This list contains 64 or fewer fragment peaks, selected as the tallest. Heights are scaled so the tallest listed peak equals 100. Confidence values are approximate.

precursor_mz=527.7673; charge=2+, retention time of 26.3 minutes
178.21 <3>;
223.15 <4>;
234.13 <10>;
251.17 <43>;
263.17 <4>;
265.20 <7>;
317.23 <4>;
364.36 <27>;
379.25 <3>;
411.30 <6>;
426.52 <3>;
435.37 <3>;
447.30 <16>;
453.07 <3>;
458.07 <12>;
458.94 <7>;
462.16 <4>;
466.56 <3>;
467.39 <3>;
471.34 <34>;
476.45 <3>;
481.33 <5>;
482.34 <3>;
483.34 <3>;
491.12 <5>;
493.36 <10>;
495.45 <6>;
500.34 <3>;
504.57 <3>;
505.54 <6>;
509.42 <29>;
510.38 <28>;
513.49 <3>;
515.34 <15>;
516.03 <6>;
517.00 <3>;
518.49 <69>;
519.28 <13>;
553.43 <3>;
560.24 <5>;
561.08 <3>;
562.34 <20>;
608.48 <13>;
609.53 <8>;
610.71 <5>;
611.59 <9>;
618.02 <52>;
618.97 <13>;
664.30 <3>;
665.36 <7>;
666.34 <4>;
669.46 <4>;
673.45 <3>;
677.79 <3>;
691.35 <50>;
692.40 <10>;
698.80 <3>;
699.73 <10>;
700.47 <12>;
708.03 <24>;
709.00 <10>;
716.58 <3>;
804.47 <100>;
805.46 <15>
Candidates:
* LHIEN(deam)SANR | 98%
PTMs: deamidation on N5; Chemical formula: C43H71N15O16; Calculated monoisotopic mass: 1053.5203 Da; Precursor mass error: -0.3 ppm; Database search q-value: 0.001; Protein match: Oxidative stress glutamate synthase (CD630_08280, Q18A21); Protein's organism: Clostridioides difficile; Residues whose order the peaks leave open: S6-R9
Fragment matches:
y7 804.47
prec-H2O²⁺ 518.49
y6 691.35
b2 251.17
y8²⁺ 471.34
b3 364.36
y5 562.34
y4 447.30
y7 isotope 805.46
b5 608.48
y6 isotope 692.40
b4 493.36
a2 223.15
y6-H2O 673.45

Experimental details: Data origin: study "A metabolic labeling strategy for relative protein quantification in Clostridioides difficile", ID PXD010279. Species: Clostridioides difficile 630. Protease used: trypsin. Instrument: LTQ Orbitrap Velos, CID. Fragment m/z values are accurate only to about 0.5.